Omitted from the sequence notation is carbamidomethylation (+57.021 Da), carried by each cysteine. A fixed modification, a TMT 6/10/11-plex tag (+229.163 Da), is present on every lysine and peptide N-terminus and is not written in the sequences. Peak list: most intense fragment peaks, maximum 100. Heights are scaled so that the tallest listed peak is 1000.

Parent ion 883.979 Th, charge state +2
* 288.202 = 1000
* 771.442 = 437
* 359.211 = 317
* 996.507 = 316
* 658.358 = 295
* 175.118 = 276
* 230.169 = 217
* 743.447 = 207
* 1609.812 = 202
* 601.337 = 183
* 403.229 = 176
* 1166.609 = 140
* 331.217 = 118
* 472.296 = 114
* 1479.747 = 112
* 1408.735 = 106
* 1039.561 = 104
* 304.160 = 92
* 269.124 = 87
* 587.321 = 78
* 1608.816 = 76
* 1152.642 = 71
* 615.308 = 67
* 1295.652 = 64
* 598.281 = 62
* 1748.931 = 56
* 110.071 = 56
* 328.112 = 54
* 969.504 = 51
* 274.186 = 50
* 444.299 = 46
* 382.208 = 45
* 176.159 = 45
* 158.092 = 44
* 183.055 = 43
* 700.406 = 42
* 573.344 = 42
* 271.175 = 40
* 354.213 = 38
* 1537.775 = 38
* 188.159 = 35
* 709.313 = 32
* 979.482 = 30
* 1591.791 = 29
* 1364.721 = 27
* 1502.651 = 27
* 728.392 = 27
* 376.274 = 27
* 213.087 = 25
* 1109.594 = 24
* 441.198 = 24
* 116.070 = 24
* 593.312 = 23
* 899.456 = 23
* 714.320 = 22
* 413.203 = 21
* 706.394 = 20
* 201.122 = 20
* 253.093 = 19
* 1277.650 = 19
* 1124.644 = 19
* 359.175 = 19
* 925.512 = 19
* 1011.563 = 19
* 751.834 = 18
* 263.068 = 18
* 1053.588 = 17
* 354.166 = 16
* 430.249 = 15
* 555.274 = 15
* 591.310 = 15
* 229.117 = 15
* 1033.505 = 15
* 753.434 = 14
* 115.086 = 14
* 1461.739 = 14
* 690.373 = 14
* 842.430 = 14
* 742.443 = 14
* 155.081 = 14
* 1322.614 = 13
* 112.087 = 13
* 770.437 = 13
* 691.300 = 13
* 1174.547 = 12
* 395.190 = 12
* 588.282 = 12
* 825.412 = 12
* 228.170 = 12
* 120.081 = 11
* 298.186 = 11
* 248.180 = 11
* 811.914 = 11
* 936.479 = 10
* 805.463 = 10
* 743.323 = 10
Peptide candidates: {"ELEGLPGNLPDDLR": 0.99}
Modified residues: only the fixed ones
Molecular formula: C74[13C]4H128N19[15N]O26
Share of listed intensity explained: 78%
Bonds covered: 12 of 13
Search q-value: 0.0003
Protein: Uncharacterized protein (NEMVEDRAFT_v1g178940, A7RK66)
Residues: 305-318
Taxon: Nematostella vectensis
Measured neutral mass: 1765.943 Da
Residues the ladder does not order: P10-D11
Peak annotations: 175.118 -> y_1, 288.202 -> y_2, 403.229 -> y_3, 615.308 -> y_5, 728.392 -> y_6, 842.430 -> y_7, 899.456 -> y_8, 996.507 -> y_9, 1109.594 -> y_10, 1166.609 -> y_11, 1295.652 -> y_12, 1408.735 -> y_13, 359.211 -> b_1, 472.296 -> b_2, 601.337 -> b_3, 658.358 -> b_4, 771.442 -> b_5, 925.512 -> b_7, 1039.561 -> b_8, 1152.642 -> b_9, 1364.721 -> b_11, 1479.747 -> b_12, 158.092 -> y_1-NH3, 271.175 -> y_2-NH3, 598.281 -> y_5-NH3, 825.412 -> y_7-NH3, 413.203 -> y_7-NH3++, 979.482 -> y_9-NH3, 1277.650 -> y_12-H2O, 753.434 -> b_5-H2O, 1461.739 -> b_12-H2O, 331.217 -> a_1, 444.299 -> a_2, 573.344 -> a_3, 743.447 -> a_5, 1011.563 -> a_8, 1124.644 -> a_9, 155.081 -> int. PG, 201.122 -> int. DL-CO, 213.087 -> int. PD, 229.117 -> int. DL, 269.124 -> int. PGN, 328.112 -> int. PDD, 382.208 -> int. LPGN, 441.198 -> int. LPDD, 112.087 -> immonium R-NH3, 230.169 -> intact tag

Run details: The sample was obtained from Nematostella vectensis. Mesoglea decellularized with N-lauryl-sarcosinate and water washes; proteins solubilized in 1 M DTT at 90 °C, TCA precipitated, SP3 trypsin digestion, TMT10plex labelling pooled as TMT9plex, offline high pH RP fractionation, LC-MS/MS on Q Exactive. Sample details: material: decellularized mesoglea (extracellular matrix). Proteolysis: trypsin. MS instrument: Q Exactive.